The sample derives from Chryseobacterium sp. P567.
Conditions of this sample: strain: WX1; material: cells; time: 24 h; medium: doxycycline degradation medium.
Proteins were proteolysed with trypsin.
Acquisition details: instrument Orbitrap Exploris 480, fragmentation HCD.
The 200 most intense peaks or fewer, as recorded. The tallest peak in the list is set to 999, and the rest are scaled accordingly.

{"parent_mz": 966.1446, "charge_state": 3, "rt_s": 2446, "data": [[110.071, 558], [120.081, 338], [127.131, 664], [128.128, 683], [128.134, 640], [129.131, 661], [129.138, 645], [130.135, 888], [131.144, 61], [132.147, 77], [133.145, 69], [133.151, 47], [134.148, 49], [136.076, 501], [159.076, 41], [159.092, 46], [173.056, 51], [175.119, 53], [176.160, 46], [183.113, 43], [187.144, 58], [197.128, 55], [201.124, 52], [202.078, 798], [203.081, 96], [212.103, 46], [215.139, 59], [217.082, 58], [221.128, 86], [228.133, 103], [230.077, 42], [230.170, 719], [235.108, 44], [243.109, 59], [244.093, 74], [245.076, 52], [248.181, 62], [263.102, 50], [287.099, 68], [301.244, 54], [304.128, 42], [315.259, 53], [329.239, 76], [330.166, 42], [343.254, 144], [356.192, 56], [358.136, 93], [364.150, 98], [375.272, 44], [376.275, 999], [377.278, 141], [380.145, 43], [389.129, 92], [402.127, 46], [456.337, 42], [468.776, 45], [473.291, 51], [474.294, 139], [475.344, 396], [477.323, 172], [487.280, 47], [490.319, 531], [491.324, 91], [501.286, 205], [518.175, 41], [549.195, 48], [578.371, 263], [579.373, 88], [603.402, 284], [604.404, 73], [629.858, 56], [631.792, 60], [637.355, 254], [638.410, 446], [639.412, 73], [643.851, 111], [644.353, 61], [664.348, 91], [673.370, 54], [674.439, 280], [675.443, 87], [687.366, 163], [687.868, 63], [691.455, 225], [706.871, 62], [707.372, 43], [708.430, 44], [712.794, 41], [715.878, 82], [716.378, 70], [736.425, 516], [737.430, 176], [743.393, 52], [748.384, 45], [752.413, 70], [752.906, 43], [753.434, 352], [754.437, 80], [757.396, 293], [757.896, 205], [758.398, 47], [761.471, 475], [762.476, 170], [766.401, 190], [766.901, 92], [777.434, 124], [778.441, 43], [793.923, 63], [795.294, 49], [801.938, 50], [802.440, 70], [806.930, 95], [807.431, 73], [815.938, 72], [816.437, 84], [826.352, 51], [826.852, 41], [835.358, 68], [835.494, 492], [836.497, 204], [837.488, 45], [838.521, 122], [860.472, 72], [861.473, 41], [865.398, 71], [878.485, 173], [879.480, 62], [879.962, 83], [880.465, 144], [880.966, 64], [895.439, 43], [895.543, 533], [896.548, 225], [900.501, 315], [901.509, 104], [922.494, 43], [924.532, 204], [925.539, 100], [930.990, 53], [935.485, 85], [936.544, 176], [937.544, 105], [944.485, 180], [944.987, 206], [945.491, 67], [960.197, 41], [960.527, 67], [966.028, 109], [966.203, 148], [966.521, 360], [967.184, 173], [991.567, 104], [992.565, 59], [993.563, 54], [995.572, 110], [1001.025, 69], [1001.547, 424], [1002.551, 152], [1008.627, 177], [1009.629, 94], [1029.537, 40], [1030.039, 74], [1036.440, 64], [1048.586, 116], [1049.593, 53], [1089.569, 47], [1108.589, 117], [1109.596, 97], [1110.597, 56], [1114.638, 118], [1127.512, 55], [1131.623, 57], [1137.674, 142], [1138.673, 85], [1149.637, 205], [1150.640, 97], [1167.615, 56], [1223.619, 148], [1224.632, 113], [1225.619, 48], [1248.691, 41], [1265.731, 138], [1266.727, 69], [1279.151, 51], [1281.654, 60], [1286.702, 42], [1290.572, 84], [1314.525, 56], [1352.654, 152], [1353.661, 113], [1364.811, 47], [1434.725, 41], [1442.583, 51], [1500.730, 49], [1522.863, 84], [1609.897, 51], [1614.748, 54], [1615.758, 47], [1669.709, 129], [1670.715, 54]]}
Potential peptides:
- INQDYLQHDYYTDIITFDYVK[+229.1629] (prob. 99%)
Mass error: -1.7 ppm | Matched intensity: 38% | Protein: Endoribonuclease YbeY (ybeY, A0AAD0YWX1) | Protein positions: 48-68 | Precursor neutral mass: 2895.412 Da
Peak annotations:
y1 376.275
reporter 130.135
tag ion 230.170
reporter 128.128
reporter 127.131
reporter 129.131
reporter 129.138
reporter 128.134
H immonium 110.071
Y immonium 136.076
y3 638.410
y6 1001.547
y2 475.344
y4 753.434
F immonium 120.081
y5 900.501
y6+i 1002.551
y1+i 377.278
b13 1669.709
y7 1114.638
y5+i 901.509
b2 228.133
internal TFD 364.150
internal NQD 358.136
b10 1290.572
y4+i 754.437
y3+i 639.412
b13^2 835.358
reporter 131.144
b3 356.192
b9 1127.512
b13+i 1670.715
b13-H2O^2 826.352
internal YTD 380.145
internal TDI 330.166
b13-H2O^2+i 826.852